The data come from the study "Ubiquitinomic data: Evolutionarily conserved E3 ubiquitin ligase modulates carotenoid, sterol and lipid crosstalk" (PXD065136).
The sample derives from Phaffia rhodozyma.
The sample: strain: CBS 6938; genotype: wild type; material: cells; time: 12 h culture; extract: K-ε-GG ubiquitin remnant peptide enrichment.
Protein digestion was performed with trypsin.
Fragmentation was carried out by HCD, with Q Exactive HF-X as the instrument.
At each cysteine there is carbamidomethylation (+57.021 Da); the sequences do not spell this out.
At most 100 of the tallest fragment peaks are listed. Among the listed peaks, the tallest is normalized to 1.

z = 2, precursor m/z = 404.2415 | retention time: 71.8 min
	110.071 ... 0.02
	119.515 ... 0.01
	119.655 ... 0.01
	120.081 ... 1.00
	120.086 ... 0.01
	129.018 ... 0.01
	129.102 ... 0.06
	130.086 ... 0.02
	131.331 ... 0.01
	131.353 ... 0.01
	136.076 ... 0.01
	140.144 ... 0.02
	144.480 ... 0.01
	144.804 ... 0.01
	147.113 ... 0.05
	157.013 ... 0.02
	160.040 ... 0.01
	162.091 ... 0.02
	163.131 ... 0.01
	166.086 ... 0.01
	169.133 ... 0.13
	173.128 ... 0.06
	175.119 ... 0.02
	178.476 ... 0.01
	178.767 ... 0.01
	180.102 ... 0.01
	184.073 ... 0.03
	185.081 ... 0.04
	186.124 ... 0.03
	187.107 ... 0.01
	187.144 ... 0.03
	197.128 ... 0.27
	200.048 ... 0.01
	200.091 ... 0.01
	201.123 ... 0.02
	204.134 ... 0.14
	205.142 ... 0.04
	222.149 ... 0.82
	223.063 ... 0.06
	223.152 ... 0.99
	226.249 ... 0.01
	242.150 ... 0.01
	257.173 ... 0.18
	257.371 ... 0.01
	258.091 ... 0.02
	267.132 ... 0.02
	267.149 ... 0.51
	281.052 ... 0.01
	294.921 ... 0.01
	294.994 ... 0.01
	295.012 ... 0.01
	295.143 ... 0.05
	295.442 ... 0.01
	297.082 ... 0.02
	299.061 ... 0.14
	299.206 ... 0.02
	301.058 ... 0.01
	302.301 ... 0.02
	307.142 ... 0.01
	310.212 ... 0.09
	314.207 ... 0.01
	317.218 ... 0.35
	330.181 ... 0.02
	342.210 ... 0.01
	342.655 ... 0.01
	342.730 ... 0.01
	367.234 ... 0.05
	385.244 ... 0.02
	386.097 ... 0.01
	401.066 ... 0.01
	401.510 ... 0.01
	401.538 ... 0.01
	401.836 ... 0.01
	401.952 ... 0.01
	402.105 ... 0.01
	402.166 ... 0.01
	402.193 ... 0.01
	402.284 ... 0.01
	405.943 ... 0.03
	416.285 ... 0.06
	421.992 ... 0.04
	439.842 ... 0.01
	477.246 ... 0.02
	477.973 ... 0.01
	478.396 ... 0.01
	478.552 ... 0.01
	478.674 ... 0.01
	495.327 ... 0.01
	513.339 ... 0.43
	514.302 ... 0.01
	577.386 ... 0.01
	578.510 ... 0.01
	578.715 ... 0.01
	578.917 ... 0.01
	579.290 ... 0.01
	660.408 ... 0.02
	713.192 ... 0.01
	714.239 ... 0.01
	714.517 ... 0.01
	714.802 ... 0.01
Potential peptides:
1) FFPVIGK, 99%
Modified residues: none; Elemental formula: C42H62N8O8; Bonds covered: 6 of 6; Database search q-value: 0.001; Protein match: FAD-dependent oxidoreductase (A0A0F7SNN7); Position in protein: 373-379; Taxon: Phaffia rhodozyma; Observed mass: 806.468 Da
Peak assignments: y1 147.113 | y2 204.134 | y3 317.218 | y4 416.285 | y5 513.339 | y5++ 257.173 | y6 660.408 | b2 295.143 | y1-H2O 129.102 | y1-NH3 130.086 | y2-H2O 186.124 | y2-NH3 187.107 | y3-H2O 299.206 | a2 267.149 | int PV-CO 169.133 | int PV 197.128 | int PVI 310.212 | int PVIG 367.234 | immonium F 120.081